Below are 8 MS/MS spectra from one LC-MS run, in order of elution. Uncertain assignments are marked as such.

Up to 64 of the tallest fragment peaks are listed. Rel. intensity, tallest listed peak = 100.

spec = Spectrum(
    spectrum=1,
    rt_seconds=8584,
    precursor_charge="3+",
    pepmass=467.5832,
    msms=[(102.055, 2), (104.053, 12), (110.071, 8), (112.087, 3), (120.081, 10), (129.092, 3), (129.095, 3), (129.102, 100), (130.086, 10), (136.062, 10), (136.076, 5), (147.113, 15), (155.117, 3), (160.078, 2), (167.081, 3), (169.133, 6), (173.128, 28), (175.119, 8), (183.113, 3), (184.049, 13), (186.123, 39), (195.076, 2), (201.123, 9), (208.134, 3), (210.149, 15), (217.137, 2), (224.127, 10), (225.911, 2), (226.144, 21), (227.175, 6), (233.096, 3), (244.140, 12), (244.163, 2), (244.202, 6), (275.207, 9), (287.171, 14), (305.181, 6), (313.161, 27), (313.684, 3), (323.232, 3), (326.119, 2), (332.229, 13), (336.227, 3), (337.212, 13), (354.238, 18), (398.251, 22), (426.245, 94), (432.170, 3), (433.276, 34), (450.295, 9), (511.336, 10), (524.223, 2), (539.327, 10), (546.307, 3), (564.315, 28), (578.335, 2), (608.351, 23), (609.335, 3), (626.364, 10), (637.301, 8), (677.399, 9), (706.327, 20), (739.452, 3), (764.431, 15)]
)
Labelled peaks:
* 129.102 = y1-H2O
* 426.245 = b4-H3PO4
* 186.123 = GK internal
* 433.276 = y4
* 564.315 = y5
* 173.128 = LS-CO internal
* 313.161 = b3-H3PO4
* 706.327 = b6-H2O
* 764.431 = y7
* 147.113 = y1
* 287.171 = TGK internal
* 332.229 = y3
* 244.140 = b2
* 104.053 = immonium M
* 539.327 = b5-H3PO4
* 130.086 = y1-NH3
* 626.364 = b6-H3PO4
* 201.123 = LS internal
* 677.399 = y6
* 275.207 = y2
* 637.301 = b5
* 227.175 = LL internal
* 112.087 = immonium R-NH3
* 233.096 = MT internal
* 546.307 = y5-H2O
* 183.113 = LS-H2O internal
* 739.452 = b7-H3PO4
* 313.684 = b6-H3PO4^2
* 208.134 = y4-H2O^2
* 524.223 = b4
Proposed peptides:
  RSS(ph)LLSLMTGKK (secure, 98%)
Calculated mass: 1399.7258 Da
Protein's organism: Homo sapiens
Order not fixed by the main ion series: R1-S2, S3-L4

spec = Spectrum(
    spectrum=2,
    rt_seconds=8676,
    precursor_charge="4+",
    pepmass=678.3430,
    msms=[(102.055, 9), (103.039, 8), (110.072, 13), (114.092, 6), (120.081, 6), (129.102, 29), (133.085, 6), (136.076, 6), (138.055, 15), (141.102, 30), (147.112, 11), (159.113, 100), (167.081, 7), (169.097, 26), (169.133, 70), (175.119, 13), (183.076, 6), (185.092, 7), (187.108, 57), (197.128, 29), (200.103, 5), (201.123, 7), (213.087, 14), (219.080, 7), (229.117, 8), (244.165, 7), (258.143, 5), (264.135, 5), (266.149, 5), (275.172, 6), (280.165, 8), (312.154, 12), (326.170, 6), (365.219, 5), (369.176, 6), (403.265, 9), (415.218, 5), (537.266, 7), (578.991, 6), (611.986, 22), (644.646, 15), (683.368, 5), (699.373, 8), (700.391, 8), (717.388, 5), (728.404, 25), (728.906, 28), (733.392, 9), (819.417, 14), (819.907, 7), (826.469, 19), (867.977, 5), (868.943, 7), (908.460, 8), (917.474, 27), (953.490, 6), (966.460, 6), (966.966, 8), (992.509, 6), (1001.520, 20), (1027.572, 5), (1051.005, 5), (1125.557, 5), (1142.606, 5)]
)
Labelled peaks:
* 159.113 = a2
* 169.133 = PV-CO internal
* 187.108 = b2
* 129.102 = y1-H2O
* 197.128 = PV internal
* 917.474 = y18-H3PO4^2
* 169.097 = b2-H2O
* 1001.520 = y20-H3PO4^2
* 644.646 = y18^3
* 819.417 = y16-H3PO4^2
* 213.087 = DP internal
* 110.072 = immonium H
* 312.154 = DPV internal
* 147.112 = y1
* 403.265 = y3
* 733.392 = y14-H3PO4^2
* 966.966 = y18^2 isotope
* 229.117 = ID internal
* 700.391 = y6-H3PO4
* 908.460 = y7-H2O
* 185.092 = DP-CO internal
* 201.123 = ID-CO internal
* 537.266 = PAPVGD internal
* 868.943 = y17-H3PO4^2
* 275.172 = y2
* 966.460 = y18^2
* 326.170 = IDP internal
* 369.176 = PVGD internal
* 365.219 = PVPA internal
* 200.103 = GAA internal
* 415.218 = b4
* 266.149 = PAP internal
* 258.143 = y2-NH3
* 1125.557 = y10
* 1142.606 = y11-H3PO4
Proposed peptides:
  SVIDPVPAPVGDSHVDGAAKS(ph)LDKQK (secure, 98%)
Calculated mass: 2709.3375 Da
Protein's organism: Homo sapiens
Order not fixed by the main ion series: S1-V2, I3-D4, P5-A8, P9-D16, G17-D23

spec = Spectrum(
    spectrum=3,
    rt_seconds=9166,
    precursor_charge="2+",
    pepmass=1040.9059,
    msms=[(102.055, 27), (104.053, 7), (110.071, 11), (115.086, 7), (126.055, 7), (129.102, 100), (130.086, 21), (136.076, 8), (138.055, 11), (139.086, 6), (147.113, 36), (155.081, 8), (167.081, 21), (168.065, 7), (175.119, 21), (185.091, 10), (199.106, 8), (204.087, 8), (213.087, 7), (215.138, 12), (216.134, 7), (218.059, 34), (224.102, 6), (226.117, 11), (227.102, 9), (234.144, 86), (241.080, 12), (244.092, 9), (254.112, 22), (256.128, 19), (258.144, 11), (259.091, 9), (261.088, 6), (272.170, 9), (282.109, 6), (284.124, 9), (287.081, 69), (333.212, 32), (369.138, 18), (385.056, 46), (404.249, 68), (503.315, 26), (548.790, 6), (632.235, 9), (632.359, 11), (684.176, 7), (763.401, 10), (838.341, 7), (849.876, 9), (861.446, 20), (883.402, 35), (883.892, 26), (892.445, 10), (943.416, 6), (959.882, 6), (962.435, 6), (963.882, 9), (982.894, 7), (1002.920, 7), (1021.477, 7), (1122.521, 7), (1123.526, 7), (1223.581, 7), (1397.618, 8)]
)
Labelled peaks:
* 129.102 = y1-H2O
* 234.144 = y2
* 287.081 = b3-H3PO4
* 404.249 = y4
* 385.056 = b3
* 147.113 = y1
* 883.402 = y17-H3PO4^2
* 218.059 = b2
* 333.212 = y3
* 102.055 = immonium E
* 503.315 = y5
* 167.081 = PS-H2O internal
* 130.086 = y1-NH3
* 241.080 = EE-H2O internal
* 258.144 = AVS internal
* 632.359 = y6
* 185.091 = PS internal
* 892.445 = y8
* 763.401 = y7
* 259.091 = EE internal
* 216.134 = y2-H2O
* 104.053 = immonium M
* 1123.526 = y10 isotope
* 1223.581 = y11
* 1122.521 = y10
* 1021.477 = y9
* 684.176 = b6
* 261.088 = EM internal
Proposed peptides:
  C(cam)GS(ph)PSDSSTTEEMEVAVSK (secure, 98%)
Calculated mass: 2079.8014 Da
Protein's organism: Homo sapiens
Order not fixed by the main ion series: C1-G2, P4-D6

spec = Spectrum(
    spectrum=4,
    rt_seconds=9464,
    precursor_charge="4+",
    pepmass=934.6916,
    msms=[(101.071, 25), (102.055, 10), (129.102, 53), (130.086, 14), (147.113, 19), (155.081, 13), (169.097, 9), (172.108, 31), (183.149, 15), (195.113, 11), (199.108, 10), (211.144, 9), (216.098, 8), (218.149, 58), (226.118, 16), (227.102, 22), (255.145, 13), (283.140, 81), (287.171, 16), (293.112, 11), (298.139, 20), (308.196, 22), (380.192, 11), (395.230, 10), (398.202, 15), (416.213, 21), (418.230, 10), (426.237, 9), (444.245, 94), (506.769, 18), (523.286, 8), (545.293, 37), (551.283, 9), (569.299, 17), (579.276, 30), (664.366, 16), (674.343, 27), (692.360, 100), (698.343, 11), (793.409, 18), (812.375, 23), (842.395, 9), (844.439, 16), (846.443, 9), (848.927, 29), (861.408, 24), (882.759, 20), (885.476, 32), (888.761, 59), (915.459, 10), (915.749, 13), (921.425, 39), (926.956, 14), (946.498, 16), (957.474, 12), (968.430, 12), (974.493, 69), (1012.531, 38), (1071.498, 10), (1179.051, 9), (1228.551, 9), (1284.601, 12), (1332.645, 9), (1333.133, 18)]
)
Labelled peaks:
* 692.360 = b6
* 444.245 = y4
* 283.140 = PGQ internal
* 974.493 = b9
* 218.149 = y2
* 129.102 = y1-H2O
* 921.425 = y26^3
* 1012.531 = y10
* 545.293 = y5
* 579.276 = b5
* 848.927 = y16^2
* 101.071 = immonium Q
* 227.102 = EP internal
* 308.196 = PPL internal
* 416.213 = b4
* 298.139 = EPA internal
* 147.113 = y1
* 506.769 = y10^2
* 946.498 = a9
* 226.118 = QP internal
* 287.171 = b3
* 664.366 = a6
* 844.439 = y8
* 183.149 = IP-CO internal
* 398.202 = b4-H2O
* 926.956 = y18-H3PO4^2
* 130.086 = y1-NH3
* 155.081 = PG internal
* 957.474 = b9-NH3
* 293.112 = EY internal
* 380.192 = PGQP internal
* 195.113 = PP internal
* 1071.498 = y21-H3PO4^2
* 395.230 = PPLS internal
* 102.055 = immonium E
* 199.108 = PT internal
* 551.283 = a5
* 426.237 = y4-H2O
* 1332.645 = y26-H3PO4^2
* 211.144 = IP internal
* 1179.051 = y23-H3PO4^2
* 169.097 = PA internal
* 216.098 = SQ internal
* 523.286 = PPLSQ internal
Proposed peptides:
  TGKEYIPGQPPLSQSSDSS(ph)PTRNSEPAGLETPEAK (favoured, 75%)
  TGKEYIPGQPPLSQSSDS(ph)SPTRNSEPAGLETPEAK (outside chance, 20%)
Protein's organism: Homo sapiens

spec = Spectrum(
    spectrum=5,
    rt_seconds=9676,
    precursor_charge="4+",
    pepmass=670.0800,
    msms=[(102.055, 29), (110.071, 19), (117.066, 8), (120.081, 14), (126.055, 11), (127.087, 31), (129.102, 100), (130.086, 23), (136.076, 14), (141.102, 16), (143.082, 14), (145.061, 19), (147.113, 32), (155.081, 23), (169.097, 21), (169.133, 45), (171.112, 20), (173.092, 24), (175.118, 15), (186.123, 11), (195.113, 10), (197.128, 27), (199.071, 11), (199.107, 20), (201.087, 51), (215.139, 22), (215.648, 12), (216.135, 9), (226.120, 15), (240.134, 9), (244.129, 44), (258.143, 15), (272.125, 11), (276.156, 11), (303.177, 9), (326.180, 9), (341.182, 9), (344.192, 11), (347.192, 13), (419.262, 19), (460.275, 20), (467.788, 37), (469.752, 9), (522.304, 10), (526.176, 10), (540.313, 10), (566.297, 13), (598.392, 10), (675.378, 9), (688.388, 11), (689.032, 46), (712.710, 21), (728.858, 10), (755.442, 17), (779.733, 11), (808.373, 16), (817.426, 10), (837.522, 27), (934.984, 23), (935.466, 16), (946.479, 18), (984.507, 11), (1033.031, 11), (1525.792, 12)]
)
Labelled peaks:
* 129.102 = y1-H2O
* 244.129 = b3
* 147.113 = y1
* 102.055 = immonium E
* 130.086 = y1-NH3
* 934.984 = y18-H3PO4^2
* 460.275 = y4
* 145.061 = b2
* 946.479 = y8
* 258.143 = y2-H2O
* 226.120 = b3-H2O
* 347.192 = y3
* 566.297 = y10^2
* 272.125 = AEA internal
* 344.192 = GSKA internal
* 984.507 = y19-H3PO4^2
* 276.156 = y2
* 688.388 = y6
* 817.426 = y7
* 540.313 = PVGSKA internal
* 341.182 = PVGS internal
* 216.135 = a3
* 117.066 = a2
Proposed peptides:
  SGVAEAPVGSKAPS(ph)IDGKEELDLAEK (favoured, 70%)
  SGVAEAPVGS(ph)KAPSIDGKEELDLAEK (outside chance, 25%)
Protein's organism: Homo sapiens

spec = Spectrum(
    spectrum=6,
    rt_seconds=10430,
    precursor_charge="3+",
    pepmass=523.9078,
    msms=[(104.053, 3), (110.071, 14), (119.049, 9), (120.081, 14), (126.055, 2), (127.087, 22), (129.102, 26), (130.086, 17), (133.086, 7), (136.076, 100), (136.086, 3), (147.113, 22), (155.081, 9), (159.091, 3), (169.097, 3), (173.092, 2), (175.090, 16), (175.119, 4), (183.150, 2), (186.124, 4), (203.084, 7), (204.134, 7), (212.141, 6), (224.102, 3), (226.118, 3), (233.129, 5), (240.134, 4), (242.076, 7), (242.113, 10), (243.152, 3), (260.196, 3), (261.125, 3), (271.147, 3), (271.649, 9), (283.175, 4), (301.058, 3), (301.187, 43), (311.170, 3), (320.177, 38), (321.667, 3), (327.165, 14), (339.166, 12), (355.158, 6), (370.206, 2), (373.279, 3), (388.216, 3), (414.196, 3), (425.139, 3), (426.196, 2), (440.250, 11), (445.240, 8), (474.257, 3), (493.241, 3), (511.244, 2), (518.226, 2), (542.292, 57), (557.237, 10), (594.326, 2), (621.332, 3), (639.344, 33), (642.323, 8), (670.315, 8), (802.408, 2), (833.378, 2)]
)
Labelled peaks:
* 136.076 = immonium Y
* 542.292 = y6
* 301.187 = y3
* 320.177 = y7^2
* 639.344 = y7
* 129.102 = y1-H2O
* 127.087 = PG-CO internal
* 147.113 = y1
* 130.086 = y1-NH3
* 175.090 = a2
* 339.166 = PPGS internal
* 557.237 = b6-H3PO4
* 242.113 = PGS internal
* 271.649 = y6^2
* 155.081 = PG internal
* 670.315 = b7-H3PO4
* 445.240 = y5
* 204.134 = y2
* 203.084 = b2
* 233.129 = YP-CO internal
* 283.175 = y3-H2O
* 186.124 = y2-H2O
* 261.125 = YP internal
* 104.053 = immonium M
* 621.332 = y7-H2O
* 224.102 = PGS-H2O internal
* 388.216 = y4
* 311.170 = y7-H2O^2
* 493.241 = PPGSPG internal
* 518.226 = p-NH3^3
* 802.408 = y8
* 833.378 = b8-H3PO4
* 370.206 = y4-H2O
Proposed peptides:
  AMLDS(ph)GIYPPGSPGK (secure, 98%)
Calculated mass: 1568.6946 Da
Protein's organism: Homo sapiens
Order not fixed by the main ion series: A1-M2, L3-I7

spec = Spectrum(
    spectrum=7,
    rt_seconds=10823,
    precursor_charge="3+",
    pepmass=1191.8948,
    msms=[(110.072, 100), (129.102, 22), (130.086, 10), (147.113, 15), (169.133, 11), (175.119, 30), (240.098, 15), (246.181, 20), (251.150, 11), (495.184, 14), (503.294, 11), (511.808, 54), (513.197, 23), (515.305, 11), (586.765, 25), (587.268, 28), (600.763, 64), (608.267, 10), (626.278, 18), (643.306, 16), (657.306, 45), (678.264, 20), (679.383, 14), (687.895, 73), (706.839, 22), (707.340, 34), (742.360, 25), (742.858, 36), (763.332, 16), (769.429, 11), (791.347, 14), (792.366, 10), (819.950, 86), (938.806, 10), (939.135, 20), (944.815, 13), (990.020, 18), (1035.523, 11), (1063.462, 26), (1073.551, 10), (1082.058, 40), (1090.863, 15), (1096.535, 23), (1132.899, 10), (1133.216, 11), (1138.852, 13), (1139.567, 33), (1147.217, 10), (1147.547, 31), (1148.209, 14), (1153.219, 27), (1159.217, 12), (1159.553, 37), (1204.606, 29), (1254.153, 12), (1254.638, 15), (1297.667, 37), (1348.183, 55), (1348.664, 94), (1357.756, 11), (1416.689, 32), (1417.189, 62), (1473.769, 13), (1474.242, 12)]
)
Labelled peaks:
* 110.072 = immonium H
* 819.950 = y15^2
* 687.895 = y13^2
* 1348.183 = y25^2
* 511.808 = y9^2
* 1082.058 = y20^2
* 1297.667 = y24^2
* 175.119 = y1
* 1204.606 = y22^2
* 626.278 = PSPQDT internal
* 990.020 = y18^2
* 679.383 = y13-NH3^2
* 251.150 = LH internal
* 1357.756 = y13-NH3
* 769.429 = y14^2
* 503.294 = y9-NH3^2
* 515.305 = y4
* 1073.551 = y20-NH3^2
Proposed peptides:
  TS(ph)SDSALHTSVMNPSPQDTYPGPTPPSILPSRR (outside chance, 20%)
  T(ph)SSDSALHTSVMNPSPQDTYPGPTPPSILPSRR (outside chance, 20%)
  TSSDS(ph)ALHTSVMNPSPQDTYPGPTPPSILPSRR (outside chance, 20%)
  TSS(ph)DSALHTSVMNPSPQDTYPGPTPPSILPSRR (outside chance, 20%)
Protein's organism: Homo sapiens

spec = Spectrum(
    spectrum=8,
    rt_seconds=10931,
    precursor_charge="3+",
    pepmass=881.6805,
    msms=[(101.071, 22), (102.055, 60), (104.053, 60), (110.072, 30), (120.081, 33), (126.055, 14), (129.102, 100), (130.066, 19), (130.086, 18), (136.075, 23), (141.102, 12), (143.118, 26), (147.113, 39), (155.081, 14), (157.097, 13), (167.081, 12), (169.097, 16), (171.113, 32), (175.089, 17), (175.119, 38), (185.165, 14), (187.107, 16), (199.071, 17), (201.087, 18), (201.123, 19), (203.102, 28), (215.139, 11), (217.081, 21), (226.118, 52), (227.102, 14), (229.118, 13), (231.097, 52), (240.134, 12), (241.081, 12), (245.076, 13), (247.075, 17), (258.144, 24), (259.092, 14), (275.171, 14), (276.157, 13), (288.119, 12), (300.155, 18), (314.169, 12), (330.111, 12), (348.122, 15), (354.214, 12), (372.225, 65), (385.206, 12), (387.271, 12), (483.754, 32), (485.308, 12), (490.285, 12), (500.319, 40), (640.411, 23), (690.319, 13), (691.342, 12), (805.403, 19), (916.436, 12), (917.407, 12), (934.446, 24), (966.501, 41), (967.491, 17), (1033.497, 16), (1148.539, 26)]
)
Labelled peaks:
* 129.102 = y1-H2O
* 104.053 = immonium M
* 102.055 = immonium E
* 231.097 = b2
* 147.113 = y1
* 203.102 = a2
* 1148.539 = y10
* 258.144 = y2-H2O
* 934.446 = y8
* 101.071 = immonium Q
* 805.403 = y7
* 130.066 = y2-NH3^2
* 130.086 = y1-NH3
* 348.122 = MDT internal
* 276.157 = y2
* 916.436 = y8-H2O
* 490.285 = y4
* 330.111 = MDT-H2O internal
Proposed peptides:
  TESS(ph)QASDMMDTMDVENNSTLEK (outside chance, 30%)
  TES(ph)SQASDMMDTMDVENNSTLEK (outside chance, 20%)
  TESSQASDMMDT(ph)MDVENNSTLEK (outside chance, 20%)
  TESSQAS(ph)DMMDTMDVENNSTLEK (outside chance, 15%)
Protein's organism: Homo sapiens

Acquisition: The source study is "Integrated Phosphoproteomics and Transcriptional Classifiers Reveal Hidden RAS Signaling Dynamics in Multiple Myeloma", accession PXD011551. Origin (species): Homo sapiens. The sample: health: multiple myeloma; strain: AMO-1; extract: phosphopeptide enrichment (Fe3+-IMAC). Digested with trypsin. Spectra were acquired by HCD fragmentation; the instrument was Q Exactive Plus.